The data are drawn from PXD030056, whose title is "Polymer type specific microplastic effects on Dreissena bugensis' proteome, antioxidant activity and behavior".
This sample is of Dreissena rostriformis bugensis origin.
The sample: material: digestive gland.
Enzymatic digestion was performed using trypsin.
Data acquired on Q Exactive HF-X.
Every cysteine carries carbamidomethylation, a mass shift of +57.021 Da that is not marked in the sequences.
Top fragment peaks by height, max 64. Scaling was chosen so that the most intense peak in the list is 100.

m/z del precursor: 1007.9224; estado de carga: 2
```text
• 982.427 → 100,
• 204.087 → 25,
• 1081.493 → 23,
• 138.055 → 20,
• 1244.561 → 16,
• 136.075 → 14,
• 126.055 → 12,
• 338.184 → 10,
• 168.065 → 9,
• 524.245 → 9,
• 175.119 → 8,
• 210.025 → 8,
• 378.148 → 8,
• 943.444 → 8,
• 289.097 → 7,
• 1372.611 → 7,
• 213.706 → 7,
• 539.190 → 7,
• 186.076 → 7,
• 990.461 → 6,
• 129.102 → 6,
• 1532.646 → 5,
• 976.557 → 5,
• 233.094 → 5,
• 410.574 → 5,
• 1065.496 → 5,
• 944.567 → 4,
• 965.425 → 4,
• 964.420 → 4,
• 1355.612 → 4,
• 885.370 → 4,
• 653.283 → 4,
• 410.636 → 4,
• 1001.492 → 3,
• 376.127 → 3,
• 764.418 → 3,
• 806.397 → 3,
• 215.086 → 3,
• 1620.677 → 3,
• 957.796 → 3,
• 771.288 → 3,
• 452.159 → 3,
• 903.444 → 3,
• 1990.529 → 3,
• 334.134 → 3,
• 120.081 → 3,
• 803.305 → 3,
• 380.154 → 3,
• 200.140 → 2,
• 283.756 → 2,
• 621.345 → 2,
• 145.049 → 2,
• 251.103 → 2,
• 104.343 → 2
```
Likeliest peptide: MTYSCQYVPTMEGEYR (prob. 0.99)
Monoisotopic mass: 2013.8271 Da
Precursor error: +1.6 ppm
Matched intensity: 59%
Protein: Uncharacterized protein (DPMN_118122, A0A9D4JN80)
Location: 113-128
Observed mass: 2013.830 Da
Ions assigned: Y immonium (136.075); y1+ (175.119); b2-H2O+ (215.086); b2+ (233.094); int YS (251.103); int CQ (289.097); y2+ (338.184); int SCQ (376.127); b3-H2O+ (378.148); int CQY (452.159); y4+ (524.245); int YSCQ (539.190); y5+ (653.283); b6+ (771.288); y7+ (885.370); y8-H2O+ (964.420); y8-H2O+ isotope (965.425); y8+ (982.427); y9+ (1081.493); y10+ (1244.561); y11-NH3+ (1355.612); y11+ (1372.611); y12+ (1532.646)